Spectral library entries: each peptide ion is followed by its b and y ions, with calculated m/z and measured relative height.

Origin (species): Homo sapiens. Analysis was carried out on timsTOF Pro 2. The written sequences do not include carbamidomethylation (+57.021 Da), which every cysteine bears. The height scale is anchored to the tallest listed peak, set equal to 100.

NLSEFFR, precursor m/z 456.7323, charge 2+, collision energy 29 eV
322.187/26 = y2
469.256/23 = y3
598.298/28 = y4
685.330/100 = y5
798.414/25 = y6

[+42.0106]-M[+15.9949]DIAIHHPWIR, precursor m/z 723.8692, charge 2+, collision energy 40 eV
305.080/31 = b2
418.164/39 = b3
474.282/45 = y3
489.201/23 = b4
571.335/38 = y4
602.285/100 = b5
708.394/44 = y5
739.344/33 = b6
845.453/33 = y6
876.403/38 = b7
958.537/30 = y7
1029.574/44 = y8
1142.658/23 = y9
1257.685/28 = y10

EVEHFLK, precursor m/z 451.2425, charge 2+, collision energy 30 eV
260.197/30 = y2
407.265/54 = y3
495.220/36 = b4
544.324/80 = y4
642.288/34 = b5
673.367/100 = y5
755.372/32 = b6
772.435/33 = y6

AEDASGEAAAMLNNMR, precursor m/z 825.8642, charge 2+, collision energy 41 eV
306.159/36 = y2
316.114/87 = b3
387.151/56 = b4
420.202/38 = y3
474.183/34 = b5
531.205/74 = b6
534.245/36 = y4
647.329/100 = y5
660.247/39 = b7
731.284/33 = b8
778.370/29 = y6
802.321/49 = b9
849.407/6 = y7
873.358/55 = b10
920.444/32 = y8
991.481/38 = y9
1004.399/22 = b11
1120.524/17 = y10
1177.545/41 = y11
1231.526/45 = b13
1264.577/99 = y12
1335.614/35 = y13
1450.641/26 = y14
1476.609/24 = b15

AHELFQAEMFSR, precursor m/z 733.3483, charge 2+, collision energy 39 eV
338.146/100 = b3
451.230/87 = b4
726.357/49 = b6
740.340/78 = y6
797.394/50 = b7
868.398/91 = y7
1015.467/55 = y8
1128.551/89 = y9
1257.593/80 = y10

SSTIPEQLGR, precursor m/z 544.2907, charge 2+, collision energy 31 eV
276.119/41 = b3
345.224/22 = y3
389.203/30 = b4
473.283/27 = y4
602.326/42 = y5
699.378/100 = y6
812.462/27 = y7
913.510/17 = y8

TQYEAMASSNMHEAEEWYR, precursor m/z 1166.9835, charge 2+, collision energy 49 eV
230.114/100 = b2
338.182/82 = y2
524.262/93 = y3
653.304/34 = y4
782.347/82 = y5
795.334/97 = b7
853.384/61 = y6
882.366/25 = b8
982.427/31 = y7
1119.485/97 = y8
1351.541/38 = b12
1538.633/41 = y12
1609.670/14 = y13
1680.663/83 = b15

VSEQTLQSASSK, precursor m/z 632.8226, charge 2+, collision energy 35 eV
321.177/4 = y3
392.214/30 = y4
444.209/28 = b4
479.246/46 = y5
545.257/38 = b5
607.305/34 = y6
658.341/8 = b6
720.389/20 = y7
786.399/23 = b7
821.436/100 = y8
949.495/23 = y9
1078.537/24 = y10
1165.570/47 = y11

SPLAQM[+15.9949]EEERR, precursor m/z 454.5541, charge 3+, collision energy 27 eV
298.176/18 = b3
433.195/36 = y6++
460.263/26 = y3
497.225/27 = y7++
532.743/97 = y8++
589.285/100 = y9++
589.305/63 = y4
637.812/35 = y10++